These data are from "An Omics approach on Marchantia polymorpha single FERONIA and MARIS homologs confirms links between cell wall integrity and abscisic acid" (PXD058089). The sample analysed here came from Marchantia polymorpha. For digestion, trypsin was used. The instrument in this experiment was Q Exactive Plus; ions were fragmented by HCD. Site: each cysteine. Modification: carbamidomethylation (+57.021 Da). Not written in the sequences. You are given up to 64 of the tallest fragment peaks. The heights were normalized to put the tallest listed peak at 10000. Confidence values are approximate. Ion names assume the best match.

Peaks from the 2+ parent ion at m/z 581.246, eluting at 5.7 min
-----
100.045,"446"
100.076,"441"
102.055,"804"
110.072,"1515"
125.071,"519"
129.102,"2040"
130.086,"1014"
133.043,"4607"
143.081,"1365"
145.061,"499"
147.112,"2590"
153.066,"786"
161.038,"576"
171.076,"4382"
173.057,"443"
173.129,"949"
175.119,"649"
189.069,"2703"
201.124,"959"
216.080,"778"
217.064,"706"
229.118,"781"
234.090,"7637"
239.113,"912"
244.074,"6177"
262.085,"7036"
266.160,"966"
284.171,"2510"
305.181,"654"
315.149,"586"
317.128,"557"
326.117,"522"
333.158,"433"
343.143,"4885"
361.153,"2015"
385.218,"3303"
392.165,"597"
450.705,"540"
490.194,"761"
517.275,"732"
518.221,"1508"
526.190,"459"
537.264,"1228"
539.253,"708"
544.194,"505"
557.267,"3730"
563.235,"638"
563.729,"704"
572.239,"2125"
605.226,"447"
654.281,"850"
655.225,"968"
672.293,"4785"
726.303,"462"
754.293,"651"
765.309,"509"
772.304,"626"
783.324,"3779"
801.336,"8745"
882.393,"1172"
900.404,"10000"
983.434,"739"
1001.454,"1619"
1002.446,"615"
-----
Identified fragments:
mz,ion
147.112,y1
284.171,y2
385.218,y3
557.267,y5
672.293,y6
801.336,y7
900.404,y8
450.705,y8^2
1001.454,y9
262.085,b2
361.153,b3
490.194,b4
605.226,b5
129.102,y1-H2O
130.086,y1-NH3
266.160,y2-H2O
539.253,y5-H2O
654.281,y6-H2O
783.324,y7-H2O
392.165,y7-H2O^2
882.393,y8-H2O
983.434,y9-H2O
244.074,b2-H2O
343.143,b3-H2O
133.043,a1
234.090,a2
333.158,a3
572.239,precursor-H2O^2
145.061,internal DG-CO
173.057,internal DG
173.129,internal TV-CO
201.124,internal TV
229.118,internal VE
239.113,internal TH
102.055,E immonium
110.072,H immonium
Call: CTVEDGDTHK
Certainty: 99%
Mods: only the fixed ones
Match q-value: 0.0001